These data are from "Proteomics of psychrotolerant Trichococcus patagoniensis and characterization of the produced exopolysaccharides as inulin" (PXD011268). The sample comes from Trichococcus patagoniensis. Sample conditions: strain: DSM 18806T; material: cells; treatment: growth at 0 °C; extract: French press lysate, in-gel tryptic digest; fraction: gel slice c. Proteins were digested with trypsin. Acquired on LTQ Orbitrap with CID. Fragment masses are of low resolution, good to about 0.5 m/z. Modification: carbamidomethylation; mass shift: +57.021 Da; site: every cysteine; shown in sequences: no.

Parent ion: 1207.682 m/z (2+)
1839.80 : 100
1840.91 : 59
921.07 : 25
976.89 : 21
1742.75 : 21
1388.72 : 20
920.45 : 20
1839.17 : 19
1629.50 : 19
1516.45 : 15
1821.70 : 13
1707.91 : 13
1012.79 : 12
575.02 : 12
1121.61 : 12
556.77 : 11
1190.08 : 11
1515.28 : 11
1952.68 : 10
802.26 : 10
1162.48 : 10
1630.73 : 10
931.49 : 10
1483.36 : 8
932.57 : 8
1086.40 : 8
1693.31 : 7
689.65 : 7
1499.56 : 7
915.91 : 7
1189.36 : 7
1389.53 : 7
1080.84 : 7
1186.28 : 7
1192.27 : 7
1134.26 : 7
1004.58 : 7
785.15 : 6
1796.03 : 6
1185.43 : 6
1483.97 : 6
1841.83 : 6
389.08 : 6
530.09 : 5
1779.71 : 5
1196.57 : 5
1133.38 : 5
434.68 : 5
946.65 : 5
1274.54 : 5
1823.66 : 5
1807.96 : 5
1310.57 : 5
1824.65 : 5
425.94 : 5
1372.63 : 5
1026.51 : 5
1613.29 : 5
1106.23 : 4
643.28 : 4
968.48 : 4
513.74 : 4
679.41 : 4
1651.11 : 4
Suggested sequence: TAAFALPILQNLTEEGTAGKGAIK
Posterior probability: 99%
Chemical formula: C108H180N28O34; Theoretical neutral mass: 2413.3217 Da; Matched intensity: 56%; Source protein: ATP-dependent RNA helicase CshA (C8U37_11537, A0A2T5IGJ4); Residues: 52-75; Precursor neutral mass: 2413.349 Da; Order not fixed by the main ion series: T1-A2, A3-F4, L12-E14, G16-K24
Peak assignments: 1839.80 y18, 1840.91 y18 13C, 976.89 y19^2, 1742.75 y17, 1388.72 y14, 920.45 y18^2, 1629.50 y16, 1516.45 y15, 1821.70 y18-H2O, 1012.79 y20^2, 575.02 b6, 1121.61 y22^2, 1952.68 y19, 802.26 y9, 931.49 y10, 1483.36 b14, 1499.56 y15-NH3, 1389.53 y14 13C, 1274.54 y13, 1823.66 b18-H2O, 1026.51 b10